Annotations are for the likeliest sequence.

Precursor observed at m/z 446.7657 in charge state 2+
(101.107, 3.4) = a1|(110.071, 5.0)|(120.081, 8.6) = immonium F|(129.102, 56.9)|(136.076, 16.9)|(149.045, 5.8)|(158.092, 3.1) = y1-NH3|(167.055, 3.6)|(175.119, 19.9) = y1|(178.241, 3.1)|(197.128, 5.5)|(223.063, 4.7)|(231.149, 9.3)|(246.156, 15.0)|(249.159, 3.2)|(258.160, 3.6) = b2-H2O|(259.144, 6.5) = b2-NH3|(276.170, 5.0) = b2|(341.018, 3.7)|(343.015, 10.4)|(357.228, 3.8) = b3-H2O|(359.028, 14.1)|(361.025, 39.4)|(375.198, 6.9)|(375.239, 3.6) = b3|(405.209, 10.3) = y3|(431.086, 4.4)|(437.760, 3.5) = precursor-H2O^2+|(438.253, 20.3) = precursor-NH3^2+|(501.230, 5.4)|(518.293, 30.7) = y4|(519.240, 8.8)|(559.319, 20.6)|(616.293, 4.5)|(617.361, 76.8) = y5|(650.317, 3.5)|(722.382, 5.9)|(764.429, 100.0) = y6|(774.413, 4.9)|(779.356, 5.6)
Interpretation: KFVLTER
Confidence: very strong, 99%
Mods: none
Molecular formula: C41H69N11O11
Precursor mass error: -1.1 ppm
Intensity explained: 53%
Cleavages seen: 5 of 6
Protein: Arf-GAP with dual PH domain-containing protein 1 (ADAP1, O75689)
Location: 150-156
Order taken from the database: T5-E6

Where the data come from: Sample species: Homo sapiens. Sample conditions: material: post mortem brain cortex. Protein digestion was performed with trypsin. Spectra from Orbitrap Fusion Lumos, fragmentation method HCD.